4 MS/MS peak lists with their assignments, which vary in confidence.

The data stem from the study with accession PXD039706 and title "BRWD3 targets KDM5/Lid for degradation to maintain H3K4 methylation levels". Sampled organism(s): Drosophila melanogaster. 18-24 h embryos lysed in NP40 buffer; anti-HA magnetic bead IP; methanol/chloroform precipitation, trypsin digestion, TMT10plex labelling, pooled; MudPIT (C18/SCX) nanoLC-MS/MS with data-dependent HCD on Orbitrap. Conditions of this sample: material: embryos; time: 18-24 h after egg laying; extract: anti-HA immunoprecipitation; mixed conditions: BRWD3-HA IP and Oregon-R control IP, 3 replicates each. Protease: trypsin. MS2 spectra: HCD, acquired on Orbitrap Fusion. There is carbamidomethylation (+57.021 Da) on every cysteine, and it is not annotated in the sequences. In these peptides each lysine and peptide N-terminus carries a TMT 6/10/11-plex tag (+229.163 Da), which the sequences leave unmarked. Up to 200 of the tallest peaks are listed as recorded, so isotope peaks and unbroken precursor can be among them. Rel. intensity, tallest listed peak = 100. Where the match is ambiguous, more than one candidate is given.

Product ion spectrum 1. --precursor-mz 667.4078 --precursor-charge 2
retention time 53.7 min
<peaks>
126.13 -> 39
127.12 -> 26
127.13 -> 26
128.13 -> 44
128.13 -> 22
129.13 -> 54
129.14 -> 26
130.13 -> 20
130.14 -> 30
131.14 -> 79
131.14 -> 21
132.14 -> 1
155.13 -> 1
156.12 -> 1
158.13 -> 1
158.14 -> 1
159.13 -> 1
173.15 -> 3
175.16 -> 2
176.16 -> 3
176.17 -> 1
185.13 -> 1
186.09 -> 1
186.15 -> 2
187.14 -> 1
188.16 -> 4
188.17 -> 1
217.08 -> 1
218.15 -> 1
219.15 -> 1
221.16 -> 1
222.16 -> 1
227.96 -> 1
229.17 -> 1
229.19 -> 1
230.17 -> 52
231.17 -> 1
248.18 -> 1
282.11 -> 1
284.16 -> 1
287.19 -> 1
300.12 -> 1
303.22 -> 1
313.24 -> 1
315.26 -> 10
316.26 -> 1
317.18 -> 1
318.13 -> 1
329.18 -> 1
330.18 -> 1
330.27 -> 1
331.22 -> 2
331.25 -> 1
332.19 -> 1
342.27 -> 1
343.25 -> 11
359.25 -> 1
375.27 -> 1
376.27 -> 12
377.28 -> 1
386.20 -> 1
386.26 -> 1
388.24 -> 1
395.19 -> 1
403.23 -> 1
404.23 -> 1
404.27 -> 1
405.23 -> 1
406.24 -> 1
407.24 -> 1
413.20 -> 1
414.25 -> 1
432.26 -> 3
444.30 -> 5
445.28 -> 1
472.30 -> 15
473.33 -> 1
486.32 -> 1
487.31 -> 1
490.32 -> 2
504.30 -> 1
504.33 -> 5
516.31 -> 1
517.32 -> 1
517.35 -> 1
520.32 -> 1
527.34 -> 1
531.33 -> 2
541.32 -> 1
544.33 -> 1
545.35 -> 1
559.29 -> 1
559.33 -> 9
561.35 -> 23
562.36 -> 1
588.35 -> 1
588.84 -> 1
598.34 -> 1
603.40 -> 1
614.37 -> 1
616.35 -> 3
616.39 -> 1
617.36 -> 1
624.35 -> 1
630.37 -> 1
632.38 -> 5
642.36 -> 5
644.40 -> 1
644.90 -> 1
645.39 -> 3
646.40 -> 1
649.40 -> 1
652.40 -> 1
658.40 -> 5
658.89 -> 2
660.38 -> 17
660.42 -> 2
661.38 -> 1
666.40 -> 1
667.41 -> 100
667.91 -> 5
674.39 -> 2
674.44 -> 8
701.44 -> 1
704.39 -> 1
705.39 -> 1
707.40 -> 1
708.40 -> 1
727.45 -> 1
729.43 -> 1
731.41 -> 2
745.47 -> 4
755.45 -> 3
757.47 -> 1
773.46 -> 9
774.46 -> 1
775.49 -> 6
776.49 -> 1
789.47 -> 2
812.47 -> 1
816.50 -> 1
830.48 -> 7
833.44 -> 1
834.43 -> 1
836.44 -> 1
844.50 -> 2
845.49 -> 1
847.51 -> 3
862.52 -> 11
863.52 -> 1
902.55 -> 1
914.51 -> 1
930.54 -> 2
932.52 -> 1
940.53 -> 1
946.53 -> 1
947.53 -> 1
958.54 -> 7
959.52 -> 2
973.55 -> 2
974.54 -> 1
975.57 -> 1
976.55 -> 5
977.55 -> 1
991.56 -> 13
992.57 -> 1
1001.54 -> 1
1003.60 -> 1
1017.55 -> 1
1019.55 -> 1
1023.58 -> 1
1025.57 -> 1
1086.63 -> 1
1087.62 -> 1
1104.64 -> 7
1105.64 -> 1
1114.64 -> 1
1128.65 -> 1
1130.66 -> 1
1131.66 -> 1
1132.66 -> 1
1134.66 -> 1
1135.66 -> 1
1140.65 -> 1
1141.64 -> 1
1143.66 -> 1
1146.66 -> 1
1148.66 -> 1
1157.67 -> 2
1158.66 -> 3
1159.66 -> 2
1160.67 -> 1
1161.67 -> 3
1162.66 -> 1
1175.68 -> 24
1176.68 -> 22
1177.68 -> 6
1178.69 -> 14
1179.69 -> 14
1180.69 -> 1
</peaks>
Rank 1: LESTIGQK
ID confidence: 99%
Elemental formula: C53[13C]8H106N12[15N]2O18
Calculated mass: 1332.8019 Da
Species: Drosophila melanogaster
Order not fixed by the main ion series: none
Assignments: 126.13 (reporter ion); 127.12 (reporter ion); 127.13 (reporter ion); 128.13 (reporter ion); 128.13 (reporter ion); 129.13 (reporter ion); 129.14 (reporter ion); 130.13 (reporter ion); 130.14 (reporter ion); 131.14 (reporter ion); 131.14 (reporter ion); 132.14 (reporter ion iso1); 186.09 (internal GQ); 217.08 (internal ES); 230.17 (whole tag); 231.17 (whole tag iso1); 300.12 (internal EST-18); 315.26 (a1); 316.26 (a1 iso1); 318.13 (internal EST); 343.25 (b1); 359.25 (y1-17); 376.27 (y1); 377.28 (y1 iso1); 444.30 (a2); 472.30 (b2); 486.32 (y2-18); 487.31 (y2-17); 504.33 (y2); 531.33 (a3); 541.32 (b3-18); 544.33 (y3-17); 559.33 (b3); 561.35 (y3); 562.36 (y3 iso1); 632.38 (a4); 642.36 (b4-18); 658.40 (prec-18^2); 658.89 (prec-17^2); 660.38 (b4); 661.38 (b4 iso1); 667.41 (prec^2); 667.91 (prec^2 iso1); 674.44 (y4); 745.47 (a5); 755.45 (b5-18); 757.47 (y5-18); 773.46 (b5); 774.46 (b5 iso1); 775.49 (y5); 776.49 (y5 iso1); 812.47 (b6-18); 830.48 (b6); 844.50 (y6-18); 862.52 (y6); 863.52 (y6 iso1); 930.54 (a7); 940.53 (b7-18); 958.54 (b7); 973.55 (y7-18); 974.54 (y7-17); 991.56 (y7); 992.57 (y7 iso1)

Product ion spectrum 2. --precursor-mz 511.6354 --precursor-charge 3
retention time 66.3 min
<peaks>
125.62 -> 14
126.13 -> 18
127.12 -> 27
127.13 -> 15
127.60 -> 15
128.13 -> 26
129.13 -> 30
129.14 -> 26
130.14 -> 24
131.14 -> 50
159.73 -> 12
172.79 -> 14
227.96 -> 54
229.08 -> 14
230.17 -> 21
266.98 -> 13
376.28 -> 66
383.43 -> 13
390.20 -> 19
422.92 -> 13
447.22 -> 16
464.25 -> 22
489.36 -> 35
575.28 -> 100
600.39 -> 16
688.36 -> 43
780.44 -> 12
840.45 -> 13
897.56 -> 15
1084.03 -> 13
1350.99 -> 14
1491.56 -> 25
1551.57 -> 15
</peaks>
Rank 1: CGQLLDQLK
ID confidence: 99%
Elemental formula: C61[13C]8H119N15[15N]2O19S
Calculated mass: 1531.8798 Da
Species: Drosophila melanogaster
Order not fixed by the main ion series: L5-Q7
Assignments: 126.13 (reporter ion); 127.12 (reporter ion); 127.13 (reporter ion); 128.13 (reporter ion); 129.13 (reporter ion); 129.14 (reporter ion); 130.14 (reporter ion); 131.14 (reporter ion); 230.17 (whole tag); 376.28 (y1); 390.20 (b1); 447.22 (b2); 489.36 (y2); 575.28 (b3); 600.39 (y3-17); 688.36 (b4)

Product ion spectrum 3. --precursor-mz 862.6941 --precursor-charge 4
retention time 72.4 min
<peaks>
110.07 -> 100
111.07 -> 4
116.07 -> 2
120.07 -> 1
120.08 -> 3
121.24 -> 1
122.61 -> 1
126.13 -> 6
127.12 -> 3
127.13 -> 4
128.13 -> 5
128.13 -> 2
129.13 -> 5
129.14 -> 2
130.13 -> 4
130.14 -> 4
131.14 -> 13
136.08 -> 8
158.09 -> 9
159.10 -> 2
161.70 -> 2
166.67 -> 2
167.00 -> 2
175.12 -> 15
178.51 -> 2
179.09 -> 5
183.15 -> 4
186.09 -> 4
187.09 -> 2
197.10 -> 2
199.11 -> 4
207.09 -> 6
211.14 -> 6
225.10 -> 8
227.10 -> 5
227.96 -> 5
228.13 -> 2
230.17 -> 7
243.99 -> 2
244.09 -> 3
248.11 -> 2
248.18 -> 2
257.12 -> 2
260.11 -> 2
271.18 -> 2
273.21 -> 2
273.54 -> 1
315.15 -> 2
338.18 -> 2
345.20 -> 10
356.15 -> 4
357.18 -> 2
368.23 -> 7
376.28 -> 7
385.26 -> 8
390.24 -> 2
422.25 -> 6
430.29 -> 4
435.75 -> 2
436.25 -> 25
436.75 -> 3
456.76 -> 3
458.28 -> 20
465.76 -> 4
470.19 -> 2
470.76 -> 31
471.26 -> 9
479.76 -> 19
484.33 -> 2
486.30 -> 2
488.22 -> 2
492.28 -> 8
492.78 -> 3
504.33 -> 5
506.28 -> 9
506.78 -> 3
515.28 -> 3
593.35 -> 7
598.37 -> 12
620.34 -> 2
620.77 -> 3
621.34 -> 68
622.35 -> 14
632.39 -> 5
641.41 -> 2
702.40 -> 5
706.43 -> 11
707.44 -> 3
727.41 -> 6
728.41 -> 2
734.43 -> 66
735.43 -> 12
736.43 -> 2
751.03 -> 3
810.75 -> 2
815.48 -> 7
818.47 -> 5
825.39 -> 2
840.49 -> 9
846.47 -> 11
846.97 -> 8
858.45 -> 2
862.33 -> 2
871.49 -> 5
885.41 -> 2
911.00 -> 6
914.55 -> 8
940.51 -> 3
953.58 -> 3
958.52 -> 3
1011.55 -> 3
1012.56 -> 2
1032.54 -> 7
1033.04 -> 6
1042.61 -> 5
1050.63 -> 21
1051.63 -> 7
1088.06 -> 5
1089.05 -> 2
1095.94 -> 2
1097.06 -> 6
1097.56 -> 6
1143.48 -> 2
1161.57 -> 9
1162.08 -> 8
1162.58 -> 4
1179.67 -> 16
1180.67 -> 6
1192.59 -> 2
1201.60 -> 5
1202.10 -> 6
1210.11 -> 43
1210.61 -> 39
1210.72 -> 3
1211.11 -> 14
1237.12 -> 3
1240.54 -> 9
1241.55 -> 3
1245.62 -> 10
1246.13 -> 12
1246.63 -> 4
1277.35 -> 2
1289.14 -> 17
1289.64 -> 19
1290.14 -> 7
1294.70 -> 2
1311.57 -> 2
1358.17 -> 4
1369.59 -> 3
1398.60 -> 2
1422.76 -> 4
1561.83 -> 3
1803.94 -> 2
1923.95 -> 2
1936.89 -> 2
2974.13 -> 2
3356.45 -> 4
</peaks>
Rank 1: DIYIHSAPEENEELRQDEPLLENVPIR
ID confidence: 99%
Elemental formula: C148[13C]4H240N39[15N]O51
Calculated mass: 3446.7521 Da
Species: Drosophila melanogaster
Order not fixed by the main ion series: N11-E12, L14-R15, P25-I26
Assignments: 110.07 (immonium H); 111.07 (immonium H iso1); 126.13 (reporter ion); 127.12 (reporter ion); 127.13 (reporter ion); 128.13 (reporter ion); 128.13 (reporter ion); 129.13 (reporter ion); 129.14 (reporter ion); 130.13 (reporter ion); 130.14 (reporter ion); 131.14 (reporter ion); 136.08 (immonium Y); 158.09 (y1-17); 159.10 (y1-17 iso1); 175.12 (y1); 183.15 (internal PL-28); 197.10 (internal HS-28); 199.11 (internal PE-28); 207.09 (internal HS-18); 211.14 (internal PL); 225.10 (internal HS); 227.10 (internal PE); 230.17 (whole tag); 244.09 (internal EN); 271.18 (y2-17); 338.18 (internal IHS); 345.20 (b1); 356.15 (internal PEE); 357.18 (internal LEN); 368.23 (y3-17); 385.26 (y3); 430.29 (a2); 436.25 (b5^2); 436.75 (b5^2 iso1); 458.28 (b2); 470.19 (internal PEEN); 470.76 (b6-18^2); 471.26 (b6-18^2 iso1); 479.76 (b6^2); 484.33 (y4); 506.28 (b7-18^2); 506.78 (b7-18^2 iso1); 515.28 (b7^2); 593.35 (a3); 598.37 (y5); 621.34 (b3); 622.35 (b3 iso1); 706.43 (a4); 707.44 (a4 iso1); 727.41 (y6); 728.41 (y6 iso1); 734.43 (b4); 735.43 (b4 iso1); 736.43 (b4 iso2); 840.49 (y7); 846.47 (y14^2); 846.97 (y14^2 iso1); 871.49 (b5); 911.00 (y15^2); 940.51 (b6-18); 953.58 (y8); 958.52 (b6); 1011.55 (b7-18); 1012.56 (b7-18 iso1); 1032.54 (y17^2); 1033.04 (y17^2 iso1); 1050.63 (y9); 1051.63 (y9 iso1); 1088.06 (y18-18^2); 1097.06 (y18^2); 1097.56 (y18^2 iso1); 1161.57 (y19^2); 1162.08 (y19^2 iso1); 1162.58 (y19^2 iso2); 1179.67 (y10); 1180.67 (y10 iso1); 1201.60 (y20-17^2); 1202.10 (y20-17^2 iso1); 1210.11 (y20^2); 1210.61 (y20^2 iso1); 1211.11 (y20^2 iso2); 1237.12 (y21-17^2); 1245.62 (y21^2); 1246.13 (y21^2 iso1); 1246.63 (y21^2 iso2); 1289.14 (y22^2); 1289.64 (y22^2 iso1); 1290.14 (y22^2 iso2); 1294.70 (y11); 1422.76 (y12); 1561.83 (y13-17)

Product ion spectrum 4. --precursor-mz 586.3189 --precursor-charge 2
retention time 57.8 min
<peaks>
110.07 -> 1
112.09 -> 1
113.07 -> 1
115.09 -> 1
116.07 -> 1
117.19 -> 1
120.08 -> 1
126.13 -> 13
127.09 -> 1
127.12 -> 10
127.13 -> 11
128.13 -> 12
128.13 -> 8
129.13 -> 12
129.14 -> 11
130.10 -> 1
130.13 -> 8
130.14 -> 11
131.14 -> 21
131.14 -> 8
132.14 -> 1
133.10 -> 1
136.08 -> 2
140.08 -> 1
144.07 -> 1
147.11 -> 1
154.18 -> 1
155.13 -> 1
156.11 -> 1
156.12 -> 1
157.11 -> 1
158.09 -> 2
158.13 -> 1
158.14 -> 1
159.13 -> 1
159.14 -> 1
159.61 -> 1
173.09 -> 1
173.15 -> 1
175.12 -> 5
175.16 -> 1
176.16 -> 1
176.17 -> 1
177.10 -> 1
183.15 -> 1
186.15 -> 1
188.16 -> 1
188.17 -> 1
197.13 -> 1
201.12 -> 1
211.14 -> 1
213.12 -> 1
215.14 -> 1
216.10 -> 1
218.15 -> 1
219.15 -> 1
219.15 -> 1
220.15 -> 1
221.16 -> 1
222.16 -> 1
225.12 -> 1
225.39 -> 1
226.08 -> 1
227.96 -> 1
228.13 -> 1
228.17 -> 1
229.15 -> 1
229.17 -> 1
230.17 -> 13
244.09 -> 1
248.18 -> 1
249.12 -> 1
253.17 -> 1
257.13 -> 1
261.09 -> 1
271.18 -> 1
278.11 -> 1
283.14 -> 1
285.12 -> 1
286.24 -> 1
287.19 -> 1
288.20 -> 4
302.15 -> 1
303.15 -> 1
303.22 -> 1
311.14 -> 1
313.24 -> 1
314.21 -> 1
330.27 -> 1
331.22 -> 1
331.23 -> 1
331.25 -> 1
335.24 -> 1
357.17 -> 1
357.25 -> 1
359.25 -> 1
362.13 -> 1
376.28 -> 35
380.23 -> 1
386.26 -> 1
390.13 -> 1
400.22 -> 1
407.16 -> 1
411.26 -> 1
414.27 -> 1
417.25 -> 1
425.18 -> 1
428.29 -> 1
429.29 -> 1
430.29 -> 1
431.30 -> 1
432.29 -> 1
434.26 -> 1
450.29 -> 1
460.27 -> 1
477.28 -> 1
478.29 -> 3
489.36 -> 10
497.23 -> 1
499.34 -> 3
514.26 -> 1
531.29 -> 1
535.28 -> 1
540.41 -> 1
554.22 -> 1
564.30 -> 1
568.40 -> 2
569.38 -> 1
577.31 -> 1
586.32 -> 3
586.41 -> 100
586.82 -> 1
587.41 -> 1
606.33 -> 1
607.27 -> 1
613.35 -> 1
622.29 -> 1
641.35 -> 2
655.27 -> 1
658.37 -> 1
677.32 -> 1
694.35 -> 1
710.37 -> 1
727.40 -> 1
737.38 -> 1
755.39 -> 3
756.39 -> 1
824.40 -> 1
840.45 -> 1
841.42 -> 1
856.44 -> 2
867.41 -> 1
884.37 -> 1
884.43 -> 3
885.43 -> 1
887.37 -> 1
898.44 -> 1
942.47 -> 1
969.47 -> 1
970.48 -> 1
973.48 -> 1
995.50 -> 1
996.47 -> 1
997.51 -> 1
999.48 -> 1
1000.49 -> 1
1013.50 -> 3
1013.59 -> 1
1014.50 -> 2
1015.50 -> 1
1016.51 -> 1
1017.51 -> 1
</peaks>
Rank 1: TFNEYIR
ID confidence: 80%
Assignments: 112.09 (immonium R-17); 120.08 (immonium F); 126.13 (reporter ion); 127.12 (reporter ion); 127.13 (reporter ion); 128.13 (reporter ion); 128.13 (reporter ion); 129.13 (reporter ion); 129.14 (reporter ion); 130.13 (reporter ion); 130.14 (reporter ion); 131.14 (reporter ion); 131.14 (reporter ion); 132.14 (reporter ion iso1); 136.08 (immonium Y); 157.11 (y1-18); 158.09 (y1-17); 175.12 (y1); 230.17 (whole tag); 271.18 (y2-17); 288.20 (y2); 303.22 (a1); 331.22 (b1); 407.16 (internal NEY); 450.29 (a2); 460.27 (b2-18); 478.29 (b2); 554.22 (internal FNEY); 577.31 (prec-18^2); 586.32 (prec^2); 586.82 (prec^2 iso1); 677.32 (y5-17); 694.35 (y5); 824.40 (y6-17); 841.42 (y6); 856.44 (a5); 867.41 (b5-17); 884.43 (b5); 997.51 (b6)